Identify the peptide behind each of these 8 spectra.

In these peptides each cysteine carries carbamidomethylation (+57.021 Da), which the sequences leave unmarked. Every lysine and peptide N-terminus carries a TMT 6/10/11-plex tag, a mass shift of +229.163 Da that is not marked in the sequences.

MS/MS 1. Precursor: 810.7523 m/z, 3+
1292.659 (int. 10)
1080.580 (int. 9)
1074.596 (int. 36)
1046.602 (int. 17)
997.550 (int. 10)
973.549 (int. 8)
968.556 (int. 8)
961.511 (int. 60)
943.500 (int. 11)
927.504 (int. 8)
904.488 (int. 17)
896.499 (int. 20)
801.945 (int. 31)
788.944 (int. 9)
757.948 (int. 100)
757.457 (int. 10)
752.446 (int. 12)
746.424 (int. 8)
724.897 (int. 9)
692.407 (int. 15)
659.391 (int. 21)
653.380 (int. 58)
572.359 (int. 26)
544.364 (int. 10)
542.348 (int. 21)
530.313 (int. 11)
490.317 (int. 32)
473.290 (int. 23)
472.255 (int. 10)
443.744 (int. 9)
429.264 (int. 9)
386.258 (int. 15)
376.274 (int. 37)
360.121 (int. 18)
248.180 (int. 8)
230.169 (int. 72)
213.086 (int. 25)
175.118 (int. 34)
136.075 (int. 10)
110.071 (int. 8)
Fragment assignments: 230.17: cleaved tag; 961.51: b_9; 653.38: y_3; 376.27: y_1; 1074.60: b_10; 490.32: y_2; 572.36: b_4; 213.09: int(PD); 473.29: b_3; 659.39: b_5; 896.50: y_6; 360.12: int(PDM[+15.9949]); 1046.60: a_10; 904.49: b_8; 386.26: b_2; 752.45: y_4; 943.50: b_9-H2O; 997.55: y_7; 544.36: a_4; 1292.66: y_10-CH4SO; 136.08: imm(Y); 1080.58: y_8-CH4SO; 746.42: b_6
Sequence: GVSVSSGTGLPDM[+15.9949]TGSVYNK
Confidence in the match: 0.99
Chemical formula: C98[13C]8H174N24[15N]2O36S; Intensity explained: 64%; Backbone bonds with an ion: 14 of 19; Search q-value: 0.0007; Neutral mass: 2429.235 Da; Order not shown by the fragments: G1-V2, G7-T8, P11-M13, G15-S16

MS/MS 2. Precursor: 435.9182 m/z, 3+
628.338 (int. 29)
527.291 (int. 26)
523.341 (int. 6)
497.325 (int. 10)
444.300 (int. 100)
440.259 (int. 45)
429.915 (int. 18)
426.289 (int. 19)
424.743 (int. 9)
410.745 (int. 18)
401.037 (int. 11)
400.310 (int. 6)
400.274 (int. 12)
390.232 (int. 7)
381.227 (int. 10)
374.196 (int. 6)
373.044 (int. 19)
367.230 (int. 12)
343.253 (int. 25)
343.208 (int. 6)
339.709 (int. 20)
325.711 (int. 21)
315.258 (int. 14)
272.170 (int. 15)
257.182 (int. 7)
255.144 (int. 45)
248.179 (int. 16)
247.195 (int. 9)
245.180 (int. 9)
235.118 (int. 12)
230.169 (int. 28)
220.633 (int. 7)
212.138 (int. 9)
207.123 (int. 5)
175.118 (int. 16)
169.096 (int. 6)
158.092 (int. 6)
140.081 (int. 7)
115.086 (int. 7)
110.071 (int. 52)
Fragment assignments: 444.30: b_2; 110.07: imm(H); 440.26: y_4; 255.14: y_2-NH3; 628.34: y_6; 230.17: cleaved tag; 527.29: y_5; 343.25: b_1; 339.71: b_4²⁺; 426.29: b_2-H2O; 429.92: p-H2O³⁺; 175.12: y_1; 272.17: y_2; 315.26: a_1; 235.12: int(PH); 381.23: b_5-H2O²⁺; 424.74: b_6-H2O²⁺; 390.23: b_5²⁺; 220.63: y_4²⁺; 158.09: y_1-NH3; 343.21: y_3; 523.34: b_3-H2O; 169.10: int(PA); 374.20: y_7-H2O²⁺; 207.12: int(PH-CO)
Sequence: ITPHTSPAPR
Confidence in the match: 0.99
Chemical formula: C55[13C]4H97N16[15N]O16; Intensity explained: 75%; Backbone bonds with an ion: 8 of 9; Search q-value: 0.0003; Neutral mass: 1304.733 Da; Order not shown by the fragments: P3-H4

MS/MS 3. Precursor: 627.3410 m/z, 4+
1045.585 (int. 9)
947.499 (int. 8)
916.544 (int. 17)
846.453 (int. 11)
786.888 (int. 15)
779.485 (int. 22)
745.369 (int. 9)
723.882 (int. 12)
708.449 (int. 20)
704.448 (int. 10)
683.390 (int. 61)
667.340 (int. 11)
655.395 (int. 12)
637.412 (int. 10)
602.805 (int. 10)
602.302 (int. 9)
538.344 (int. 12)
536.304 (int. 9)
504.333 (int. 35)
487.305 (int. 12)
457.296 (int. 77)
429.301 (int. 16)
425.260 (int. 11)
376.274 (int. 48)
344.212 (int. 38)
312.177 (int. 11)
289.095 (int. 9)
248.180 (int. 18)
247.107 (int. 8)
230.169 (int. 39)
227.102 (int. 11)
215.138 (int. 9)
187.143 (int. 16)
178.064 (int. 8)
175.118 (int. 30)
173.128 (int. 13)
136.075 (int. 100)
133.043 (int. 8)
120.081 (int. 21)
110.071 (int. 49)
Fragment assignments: 136.08: imm(Y); 457.30: b_2; 683.39: b_4; 110.07: imm(H); 230.17: cleaved tag; 344.21: b_1; 175.12: y_1; 779.49: y_7; 708.45: y_6; 916.54: y_8; 187.14: int(TL-CO); 429.30: a_2; 655.40: a_4; 538.34: y_4; 723.88: y_12²⁺; 846.45: b_5; 312.18: y_2; 425.26: y_3; 667.34: y_11²⁺; 227.10: int(PE); 637.41: y_5; 1045.59: y_9; 215.14: int(TL); 289.10: int(CQ); 133.04: imm(C(cam)); 947.50: b_6
Sequence: NLPEYTLLCQEHAAVLLHR
Confidence in the match: 0.99
Chemical formula: C109[13C]4H181N30[15N]O31S; Intensity explained: 74%; Backbone bonds with an ion: 16 of 18; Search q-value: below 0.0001; Neutral mass: 2505.335 Da; Order not shown by the fragments: P3-E4, C9-Q10

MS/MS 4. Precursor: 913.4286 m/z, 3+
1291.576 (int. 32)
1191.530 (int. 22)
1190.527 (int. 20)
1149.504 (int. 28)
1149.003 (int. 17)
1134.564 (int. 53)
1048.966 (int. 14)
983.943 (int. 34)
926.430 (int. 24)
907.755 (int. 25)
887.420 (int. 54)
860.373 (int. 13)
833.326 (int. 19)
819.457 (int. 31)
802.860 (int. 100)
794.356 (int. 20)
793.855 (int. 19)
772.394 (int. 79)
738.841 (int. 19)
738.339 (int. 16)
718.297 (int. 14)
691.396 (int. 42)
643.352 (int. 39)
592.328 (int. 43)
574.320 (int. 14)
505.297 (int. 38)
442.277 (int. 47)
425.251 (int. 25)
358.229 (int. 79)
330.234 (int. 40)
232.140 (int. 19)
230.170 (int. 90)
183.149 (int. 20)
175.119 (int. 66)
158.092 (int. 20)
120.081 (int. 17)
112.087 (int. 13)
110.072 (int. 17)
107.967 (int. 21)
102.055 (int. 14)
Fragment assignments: 802.86: y_14²⁺; 230.17: cleaved tag; 358.23: b_1; 772.39: y_7; 175.12: y_1; 887.42: y_8; 1134.56: b_8; 442.28: y_4; 592.33: b_3; 691.40: b_4; 330.23: a_1; 643.35: y_6; 505.30: b_2; 983.94: b_15²⁺; 819.46: b_5; 1149.50: b_18²⁺ 13C; 907.76: p-NH3³⁺; 425.25: y_4-NH3; 926.43: b_14²⁺; 1191.53: y_11 13C; 794.36: y_21³⁺; 1190.53: y_11; 158.09: y_1-NH3; 793.86: y_14-H2O²⁺; 232.14: y_2; 738.84: y_13²⁺ 13C; 1149.00: b_18²⁺; 120.08: imm(F); 738.34: y_13²⁺; 102.06: imm(E); 574.32: b_3-H2O; 860.37: y_15²⁺; 112.09: imm(R-NH3)
Sequence: QFSVQAEDERESTDDESNPLGR
Confidence in the match: 0.99
Chemical formula: C109[13C]4H177N32[15N]O46; Intensity explained: 90%; Backbone bonds with an ion: 15 of 21; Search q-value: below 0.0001; Neutral mass: 2737.264 Da; Order not shown by the fragments: A6-E7, R10-E11, S12-D14, S17-N18, P19-L20

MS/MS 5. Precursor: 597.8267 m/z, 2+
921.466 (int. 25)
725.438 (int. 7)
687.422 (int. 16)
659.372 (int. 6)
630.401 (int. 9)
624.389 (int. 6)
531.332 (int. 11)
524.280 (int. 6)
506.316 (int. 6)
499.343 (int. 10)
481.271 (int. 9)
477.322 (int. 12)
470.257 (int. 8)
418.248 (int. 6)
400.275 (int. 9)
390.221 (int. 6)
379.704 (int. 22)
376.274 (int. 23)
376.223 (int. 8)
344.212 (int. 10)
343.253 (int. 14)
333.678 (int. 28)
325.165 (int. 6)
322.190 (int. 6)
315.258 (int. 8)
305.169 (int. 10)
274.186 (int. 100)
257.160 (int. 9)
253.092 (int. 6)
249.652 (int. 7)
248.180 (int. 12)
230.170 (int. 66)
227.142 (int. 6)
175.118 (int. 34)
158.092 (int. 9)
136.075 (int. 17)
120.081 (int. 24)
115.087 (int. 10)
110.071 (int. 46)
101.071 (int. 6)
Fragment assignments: 274.19: y_2; 230.17: cleaved tag; 175.12: y_1; 921.47: b_6; 120.08: imm(F); 343.25: b_1; 499.34: b_3; 158.09: y_1-NH3; 400.28: b_2; 257.16: y_2-NH3; 315.26: a_1; 659.37: b_4
Sequence: LGVCFDVR
Confidence in the match: 0.99
Chemical formula: C50[13C]4H88N13[15N]O14S; Intensity explained: 49%; Backbone bonds with an ion: 6 of 7; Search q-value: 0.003; Neutral mass: 1193.639 Da; Order not shown by the fragments: F5-D6

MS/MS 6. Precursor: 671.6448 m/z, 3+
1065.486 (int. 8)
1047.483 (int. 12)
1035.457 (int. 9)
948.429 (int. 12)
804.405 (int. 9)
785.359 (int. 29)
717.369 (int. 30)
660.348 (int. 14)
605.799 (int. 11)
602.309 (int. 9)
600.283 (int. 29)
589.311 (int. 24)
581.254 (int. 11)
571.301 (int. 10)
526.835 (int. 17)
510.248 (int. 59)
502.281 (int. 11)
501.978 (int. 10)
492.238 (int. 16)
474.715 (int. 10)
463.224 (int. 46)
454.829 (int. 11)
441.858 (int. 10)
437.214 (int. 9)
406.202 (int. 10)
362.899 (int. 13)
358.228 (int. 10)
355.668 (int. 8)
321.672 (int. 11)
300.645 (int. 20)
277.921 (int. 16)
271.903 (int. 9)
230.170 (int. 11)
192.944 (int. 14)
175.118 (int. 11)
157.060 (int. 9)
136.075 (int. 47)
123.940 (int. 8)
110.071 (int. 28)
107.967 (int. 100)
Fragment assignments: 136.08: imm(Y); 463.22: y_5; 717.37: b_6; 600.28: y_6; 785.36: y_8; 110.07: imm(H); 589.31: b_4; 300.65: y_6²⁺; 660.35: b_5; 948.43: y_9; 1047.48: b_10-H2O; 502.28: b_3; 230.17: cleaved tag; 175.12: y_1; 406.20: y_4; 358.23: b_1; 474.72: y_9²⁺; 571.30: b_4-H2O; 1035.46: y_10; 804.41: b_7; 355.67: y_7-H2O²⁺
Sequence: QGSSAGSSSSYGQHGSGSR
Confidence in the match: 0.99
Chemical formula: C76[13C]4H126N27[15N]O33; Intensity explained: 53%; Backbone bonds with an ion: 13 of 18; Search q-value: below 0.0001; Neutral mass: 2011.913 Da; Order not shown by the fragments: G2-S3, G12-Q13, S16-S18

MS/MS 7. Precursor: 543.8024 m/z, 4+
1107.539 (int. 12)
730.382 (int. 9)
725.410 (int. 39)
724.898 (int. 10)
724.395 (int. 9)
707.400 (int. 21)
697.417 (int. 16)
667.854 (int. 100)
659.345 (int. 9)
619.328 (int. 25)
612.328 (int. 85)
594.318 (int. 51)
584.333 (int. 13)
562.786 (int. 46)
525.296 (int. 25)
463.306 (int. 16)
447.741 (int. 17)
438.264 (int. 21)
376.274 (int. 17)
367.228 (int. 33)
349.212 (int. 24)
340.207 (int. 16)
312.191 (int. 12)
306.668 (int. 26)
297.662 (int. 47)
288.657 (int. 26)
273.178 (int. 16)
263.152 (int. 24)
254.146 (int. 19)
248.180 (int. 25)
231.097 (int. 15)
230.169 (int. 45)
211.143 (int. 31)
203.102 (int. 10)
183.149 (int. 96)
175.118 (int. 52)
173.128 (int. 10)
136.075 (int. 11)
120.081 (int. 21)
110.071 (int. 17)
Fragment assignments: 667.85: y_11²⁺; 183.15: int(LP-CO); 612.33: b_4; 175.12: y_1; 594.32: b_4-H2O; 297.66: b_4-H2O²⁺; 562.79: y_9²⁺; 230.17: cleaved tag; 725.41: b_5; 367.23: b_1; 211.14: int(LP); 306.67: b_4²⁺; 619.33: y_10²⁺; 525.30: b_3; 263.15: b_3²⁺; 438.26: b_2; 120.08: imm(F); 707.40: b_5-H2O; 254.15: b_3-H2O²⁺; 447.74: y_7²⁺; 110.07: imm(H); 273.18: y_4²⁺; 697.42: a_5; 231.10: int(TE); 584.33: a_4; 312.19: int(PIT); 1107.54: y_9-NH3; 203.10: int(TE-CO); 724.90: y_12²⁺ 13C; 659.35: y_11-NH3²⁺; 724.40: y_12²⁺; 730.38: y_6-NH3
Sequence: HASSILPITEFSDITRR
Confidence in the match: 0.99
Chemical formula: C93[13C]4H159N26[15N]O29; Intensity explained: 87%; Backbone bonds with an ion: 11 of 16; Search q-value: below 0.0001; Neutral mass: 2171.180 Da; Order not shown by the fragments: T9-E10, F11-D13, I14-R16

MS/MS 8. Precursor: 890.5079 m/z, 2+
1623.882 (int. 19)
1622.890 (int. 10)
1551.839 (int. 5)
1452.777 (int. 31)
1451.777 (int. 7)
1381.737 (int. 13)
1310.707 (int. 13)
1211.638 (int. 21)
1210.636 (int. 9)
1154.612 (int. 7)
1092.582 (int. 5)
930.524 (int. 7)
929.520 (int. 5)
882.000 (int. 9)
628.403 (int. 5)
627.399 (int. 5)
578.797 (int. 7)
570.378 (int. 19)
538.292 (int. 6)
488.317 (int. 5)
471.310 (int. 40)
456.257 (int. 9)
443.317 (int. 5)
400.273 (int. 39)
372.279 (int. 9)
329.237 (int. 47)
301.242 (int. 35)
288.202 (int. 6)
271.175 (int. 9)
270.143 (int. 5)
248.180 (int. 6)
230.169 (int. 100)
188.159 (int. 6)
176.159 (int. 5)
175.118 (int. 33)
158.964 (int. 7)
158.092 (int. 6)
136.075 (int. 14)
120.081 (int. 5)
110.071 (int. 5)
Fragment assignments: 230.17: cleaved tag; 329.24: b_1; 471.31: b_3; 400.27: b_2; 301.24: a_1; 175.12: y_1; 570.38: b_4; 136.08: imm(Y); 882.00: p-NH3²⁺; 271.18: y_2-NH3; 372.28: a_2; 1210.64: y_11; 1451.78: y_14; 288.20: y_2; 158.09: y_1-NH3; 488.32: y_4; 627.40: b_5; 443.32: a_3; 929.52: b_8; 1092.58: b_9
Sequence: VAAVGSQSYLSSILR
Confidence in the match: 0.99
Chemical formula: C76[13C]4H135N20[15N]O24; Intensity explained: 68%; Backbone bonds with an ion: 10 of 14; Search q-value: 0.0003; Neutral mass: 1779.001 Da; Order not shown by the fragments: S6-S8, L10-S11, S12-I13

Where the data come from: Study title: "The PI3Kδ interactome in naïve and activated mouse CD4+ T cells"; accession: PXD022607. Sample source (organism): Mus musculus. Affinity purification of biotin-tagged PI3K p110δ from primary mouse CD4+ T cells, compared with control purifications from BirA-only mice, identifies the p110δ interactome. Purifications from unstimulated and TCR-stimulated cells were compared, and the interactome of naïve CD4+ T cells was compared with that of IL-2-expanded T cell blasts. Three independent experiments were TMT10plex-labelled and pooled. Sample conditions: material: CD4+ T cell blasts; extract: streptavidin affinity purification; mixed: p110δ-AviTag vs control pull-down, unstimulated vs TCR-stimulated. The protease here was trypsin. Peptides were fragmented with HCD and the spectra were recorded on Q Exactive Plus.